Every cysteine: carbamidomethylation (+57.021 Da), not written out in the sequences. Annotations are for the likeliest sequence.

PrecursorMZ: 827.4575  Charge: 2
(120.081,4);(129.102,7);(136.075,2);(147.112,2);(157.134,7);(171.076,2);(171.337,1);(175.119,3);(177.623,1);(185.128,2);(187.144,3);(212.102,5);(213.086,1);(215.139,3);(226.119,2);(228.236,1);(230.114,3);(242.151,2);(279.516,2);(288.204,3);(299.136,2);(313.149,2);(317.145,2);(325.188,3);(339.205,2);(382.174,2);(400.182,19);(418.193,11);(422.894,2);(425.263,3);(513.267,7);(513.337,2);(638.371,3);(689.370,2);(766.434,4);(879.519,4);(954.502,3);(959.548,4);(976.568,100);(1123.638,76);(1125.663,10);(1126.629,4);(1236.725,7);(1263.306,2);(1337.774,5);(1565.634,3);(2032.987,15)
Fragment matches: 175.119 [y1], 288.204 [y2], 425.263 [y3], 638.371 [y5], 766.434 [y6], 879.519 [y7], 976.568 [y8], 1123.638 [y9], 1236.725 [y10], 1337.774 [y11], 317.145 [b3], 418.193 [b4], 959.548 [y8-NH3], 171.076 [b2-H2O], 299.136 [b3-H2O], 400.182 [b4-H2O], 513.267 [b5-H2O], 187.144 [TI-CO internal], 212.102 [TQ-H2O internal], 215.139 [TI internal], 230.114 [TQ internal], 242.151 [LQ internal], 339.205 [PLQ internal], 689.370 [PLQNVH internal], 120.081 [imm(F)]
Top hit: STQTIFPLQNVHIR (confidence 0.99)
Modified residues: none
Formula: C74H120N22O21
Mass error: +0.4 ppm
Share of listed intensity explained: 78%
Bond coverage: 10 of 13
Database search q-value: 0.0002
Taxon: Candida albicans

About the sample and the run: The sample was sourced from Candida albicans. Sample details: strain: T0; genotype: wild type; material: cells; medium: YPD; time: exponential phase (OD 1.0-1.5). Peptides were produced with trypsin as the protease. The experiment used Q Exactive as its mass spectrometer.